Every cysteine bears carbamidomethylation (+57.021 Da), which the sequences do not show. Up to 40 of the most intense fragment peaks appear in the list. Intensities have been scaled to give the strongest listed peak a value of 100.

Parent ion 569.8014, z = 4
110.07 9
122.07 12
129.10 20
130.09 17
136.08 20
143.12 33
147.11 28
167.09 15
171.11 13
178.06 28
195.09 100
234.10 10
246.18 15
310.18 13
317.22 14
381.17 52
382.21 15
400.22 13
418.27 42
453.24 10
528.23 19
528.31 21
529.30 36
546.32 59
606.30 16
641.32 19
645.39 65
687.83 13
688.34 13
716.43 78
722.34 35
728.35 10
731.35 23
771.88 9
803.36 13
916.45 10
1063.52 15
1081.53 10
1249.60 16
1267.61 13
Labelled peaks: 147.11 y1, 246.18 y2, 317.22 y3, 418.27 y4, 546.32 y5, 645.39 y6, 716.43 y7, 195.09 b2, 381.17 b3, 528.23 b4, 641.32 b5, 728.35 b6, 606.30 b10(2+), 687.83 b11(2+), 731.35 b12(2+), 129.10 y1-H2O, 130.09 y1-NH3, 528.31 y5-H2O, 529.30 y5-NH3, 722.34 b12-H2O(2+), 771.88 b13-H2O(2+), 167.09 a2, 143.12 VA-CO internal, 171.11 VA internal, 400.22 AVQT internal, 110.07 Imm-H, 136.08 Imm-Y, 688.34 b11(2+) 13C
Plausible peptides:
* GHWFLSPRTEYSVAVQTAVK [99%]
Modified residues: none
Elemental formula: C105H158N28O29
Theoretical neutral mass: 2275.1750 Da
Error: +0.7 ppm
Protein match: Phytanoyl-CoA hydroxylase-interacting protein (PHYHIP, Q92561)
Species: Homo sapiens
Measured neutral mass: 2275.176 Da
Order not shown by the fragments: G1-H2, P7-E10

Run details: The specimen is from Homo sapiens. Protein digestion was performed with trypsin. For these spectra the fragmentation method was HCD.